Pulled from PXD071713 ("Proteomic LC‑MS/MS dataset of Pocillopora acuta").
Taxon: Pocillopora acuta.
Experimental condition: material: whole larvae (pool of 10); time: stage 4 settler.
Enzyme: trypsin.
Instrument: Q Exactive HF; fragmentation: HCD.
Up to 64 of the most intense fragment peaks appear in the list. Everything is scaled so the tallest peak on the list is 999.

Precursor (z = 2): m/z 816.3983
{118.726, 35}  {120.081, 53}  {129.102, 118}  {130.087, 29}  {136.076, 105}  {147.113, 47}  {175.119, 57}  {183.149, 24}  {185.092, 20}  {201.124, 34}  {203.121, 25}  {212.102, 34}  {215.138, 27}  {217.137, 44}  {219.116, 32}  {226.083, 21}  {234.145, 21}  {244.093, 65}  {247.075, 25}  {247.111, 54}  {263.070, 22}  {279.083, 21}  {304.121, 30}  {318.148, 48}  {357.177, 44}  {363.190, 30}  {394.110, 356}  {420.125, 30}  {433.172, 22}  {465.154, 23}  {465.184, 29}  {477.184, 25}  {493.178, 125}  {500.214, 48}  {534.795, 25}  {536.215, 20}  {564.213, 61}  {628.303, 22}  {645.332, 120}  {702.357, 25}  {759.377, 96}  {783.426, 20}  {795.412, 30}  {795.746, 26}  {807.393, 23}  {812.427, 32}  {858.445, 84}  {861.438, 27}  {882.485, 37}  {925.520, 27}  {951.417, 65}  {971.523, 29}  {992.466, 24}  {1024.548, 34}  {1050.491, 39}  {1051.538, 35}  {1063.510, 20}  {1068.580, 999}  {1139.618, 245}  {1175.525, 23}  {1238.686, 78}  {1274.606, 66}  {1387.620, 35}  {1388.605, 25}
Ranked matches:
  DMM[Oxidation]VAPIVNPGQTSR [0.75]
  DM[Oxidation]MVAPIVNPGQTSR [0.25]
Protein: Alpha-glucosidase (PMEA_00015584, A0AAU9X268)
Matched peaks, assuming the first: 1068.580 y10; 394.110 b3; 1139.618 y11; 493.178 b4; 645.332 y6; 759.377 y7; 858.445 y8; 1238.686 y12; 564.213 b5; 175.119 y1; 247.111 internal M[Oxidation]V; 318.148 internal M[Oxidation]VA; 500.214 b5-CH4SO; 212.102 internal NP; 219.116 internal M[Oxidation]V-CO; 971.523 y9; 465.184 a4; 534.795 y10++; 247.075 b2; 807.393 prec-H2O++; 628.303 y6-NH3; 279.083 internal MM[Oxidation]